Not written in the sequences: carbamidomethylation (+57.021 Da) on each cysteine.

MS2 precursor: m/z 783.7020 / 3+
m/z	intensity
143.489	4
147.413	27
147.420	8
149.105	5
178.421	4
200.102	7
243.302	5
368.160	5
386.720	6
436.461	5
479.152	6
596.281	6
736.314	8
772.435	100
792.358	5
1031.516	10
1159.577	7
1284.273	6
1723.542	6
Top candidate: M[Oxidation]QAM[Oxidation]QIGQAQAGASGDPGSSVIGR (60%) or something unlisted (40%)
Fragment annotation: {"y8": 772.435, "y8++": 386.720, "y11": 1031.516, "y13": 1159.577, "int. QA": 200.102}

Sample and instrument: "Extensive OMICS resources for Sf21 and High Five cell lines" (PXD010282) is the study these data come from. Organisms in this study: Spodoptera frugiperda and Trichoplusia ni. The proteins were cleaved with trypsin. Peaks come from MaxQuant's processed lists, in which most multiply charged fragments are given as 1+.